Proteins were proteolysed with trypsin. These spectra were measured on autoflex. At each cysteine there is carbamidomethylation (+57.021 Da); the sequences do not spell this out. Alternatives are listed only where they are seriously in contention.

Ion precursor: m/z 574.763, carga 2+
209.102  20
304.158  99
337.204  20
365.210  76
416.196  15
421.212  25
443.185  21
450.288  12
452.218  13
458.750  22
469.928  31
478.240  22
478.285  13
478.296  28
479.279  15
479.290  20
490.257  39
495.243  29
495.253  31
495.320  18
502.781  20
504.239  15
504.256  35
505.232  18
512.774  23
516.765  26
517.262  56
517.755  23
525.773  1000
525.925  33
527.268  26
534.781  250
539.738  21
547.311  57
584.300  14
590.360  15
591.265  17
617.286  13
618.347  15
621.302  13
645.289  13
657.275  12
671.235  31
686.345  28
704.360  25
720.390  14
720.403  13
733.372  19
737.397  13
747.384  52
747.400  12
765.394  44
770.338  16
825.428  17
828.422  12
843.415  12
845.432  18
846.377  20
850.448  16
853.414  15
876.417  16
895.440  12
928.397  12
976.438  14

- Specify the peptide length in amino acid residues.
  Its length is 9 residues.

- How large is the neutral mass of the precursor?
  First m/z − 1.00728, then × 2: 1147.511 Da.

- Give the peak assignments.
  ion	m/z
y2	304.158
y4	504.239
y5	671.235
b2	209.102
b4	478.285
b5	645.289
y6-H3PO4	686.345
y8-H3PO4++	490.257
b5-H3PO4	547.311
b6-H3PO4	618.347
b7-H3PO4	747.384
b8-H3PO4	876.417
a3	337.204
a4	450.288
a5	617.286
parent-H3PO4++	525.773

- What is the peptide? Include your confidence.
  AHRLS(ph)AEER
P(correct): 0.99
Other contenders: none in contention